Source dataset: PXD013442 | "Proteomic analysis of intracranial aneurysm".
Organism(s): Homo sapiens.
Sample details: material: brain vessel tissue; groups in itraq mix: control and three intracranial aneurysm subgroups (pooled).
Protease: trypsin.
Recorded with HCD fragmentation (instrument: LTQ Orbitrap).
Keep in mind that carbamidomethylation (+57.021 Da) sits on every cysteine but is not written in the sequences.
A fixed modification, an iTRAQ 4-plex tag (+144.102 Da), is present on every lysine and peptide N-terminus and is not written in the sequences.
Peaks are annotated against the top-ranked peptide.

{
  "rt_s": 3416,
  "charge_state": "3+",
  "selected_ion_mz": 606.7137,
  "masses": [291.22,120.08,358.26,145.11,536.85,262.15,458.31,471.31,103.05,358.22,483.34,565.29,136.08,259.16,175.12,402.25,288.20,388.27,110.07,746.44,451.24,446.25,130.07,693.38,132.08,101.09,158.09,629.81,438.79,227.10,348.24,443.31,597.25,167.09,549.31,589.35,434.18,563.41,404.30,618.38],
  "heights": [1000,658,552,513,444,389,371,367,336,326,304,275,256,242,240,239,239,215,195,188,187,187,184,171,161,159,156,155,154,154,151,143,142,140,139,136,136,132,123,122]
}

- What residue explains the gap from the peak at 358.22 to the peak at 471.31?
  The peaks are 113.09 apart, matching leucine or isoleucine (L/I) with residue mass 113.08.

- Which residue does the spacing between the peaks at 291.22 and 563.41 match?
  A residue mass of 272.20, that of lysine (K) with an iTRAQ 4-plex tag, matches the observed gap of 272.19.

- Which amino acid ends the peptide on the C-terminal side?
  Lysine (K)

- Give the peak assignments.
  291.22 -> y1 +K; 563.41 -> y2 +K; 438.79 -> y5++ +AEL; 536.85 -> y7++ +PV; 259.16 -> b1 +N; 358.22 -> b2 +V; 471.31 -> b3 +I; 618.38 -> b4 +F; 746.44 -> b5 +Q; 443.31 -> a3; 120.08 -> imm F; 145.11 -> tag ion

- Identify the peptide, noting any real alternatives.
  1. NVIFQPVAELKK: near certain